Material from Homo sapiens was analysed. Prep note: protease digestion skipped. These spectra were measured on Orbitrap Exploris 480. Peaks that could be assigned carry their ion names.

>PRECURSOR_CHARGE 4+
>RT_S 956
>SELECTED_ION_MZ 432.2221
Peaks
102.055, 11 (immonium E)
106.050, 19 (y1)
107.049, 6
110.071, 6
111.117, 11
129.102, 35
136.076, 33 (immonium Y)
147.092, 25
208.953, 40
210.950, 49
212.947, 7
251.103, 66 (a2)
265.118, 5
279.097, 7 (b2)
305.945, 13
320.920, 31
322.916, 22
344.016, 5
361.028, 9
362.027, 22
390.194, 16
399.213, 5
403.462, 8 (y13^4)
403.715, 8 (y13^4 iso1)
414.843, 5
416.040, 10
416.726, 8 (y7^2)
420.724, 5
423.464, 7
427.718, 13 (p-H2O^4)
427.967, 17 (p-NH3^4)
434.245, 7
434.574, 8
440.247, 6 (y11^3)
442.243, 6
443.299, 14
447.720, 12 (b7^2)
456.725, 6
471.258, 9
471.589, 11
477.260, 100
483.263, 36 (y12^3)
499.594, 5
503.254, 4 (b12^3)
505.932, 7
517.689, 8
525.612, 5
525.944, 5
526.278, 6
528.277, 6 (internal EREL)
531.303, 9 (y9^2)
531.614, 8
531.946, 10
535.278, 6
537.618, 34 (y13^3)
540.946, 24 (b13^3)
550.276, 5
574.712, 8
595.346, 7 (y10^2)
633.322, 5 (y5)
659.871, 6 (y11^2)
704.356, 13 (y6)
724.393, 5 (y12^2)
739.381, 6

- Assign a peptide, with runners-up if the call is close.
  DYEEKTKKAERELS
Confidence: secure, 99%